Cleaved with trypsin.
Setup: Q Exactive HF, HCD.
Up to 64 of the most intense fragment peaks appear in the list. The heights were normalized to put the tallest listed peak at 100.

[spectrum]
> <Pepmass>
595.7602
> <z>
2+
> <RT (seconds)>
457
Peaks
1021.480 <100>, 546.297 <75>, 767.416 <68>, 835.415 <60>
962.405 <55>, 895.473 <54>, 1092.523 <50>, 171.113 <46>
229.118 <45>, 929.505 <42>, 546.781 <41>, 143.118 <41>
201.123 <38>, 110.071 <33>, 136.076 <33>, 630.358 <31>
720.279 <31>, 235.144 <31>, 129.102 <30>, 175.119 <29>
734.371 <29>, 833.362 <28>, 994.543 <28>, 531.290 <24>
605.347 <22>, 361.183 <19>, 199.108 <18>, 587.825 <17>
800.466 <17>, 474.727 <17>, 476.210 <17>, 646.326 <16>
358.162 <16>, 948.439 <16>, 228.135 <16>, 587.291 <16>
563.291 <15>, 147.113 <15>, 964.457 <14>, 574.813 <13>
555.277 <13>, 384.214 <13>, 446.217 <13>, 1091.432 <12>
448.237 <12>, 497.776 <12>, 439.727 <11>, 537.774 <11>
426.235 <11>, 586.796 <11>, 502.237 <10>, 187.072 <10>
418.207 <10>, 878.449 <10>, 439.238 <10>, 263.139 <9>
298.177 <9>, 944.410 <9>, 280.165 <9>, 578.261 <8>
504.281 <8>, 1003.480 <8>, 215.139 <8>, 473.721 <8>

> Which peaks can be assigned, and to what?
{"175.119": "y1", "201.123": "a2", "229.118": "b2", "358.162": "b3", "361.183": "y3", "476.210": "y4", "720.279": "y6", "833.362": "y7", "962.405": "y8"}

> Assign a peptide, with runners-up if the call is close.
VEELDEN[Deamidated]GER
Match probability: 99%

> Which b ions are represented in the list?
b2 and b3.

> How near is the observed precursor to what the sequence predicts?
m/z (calc) = 595.7622; error = -3.4 ppm.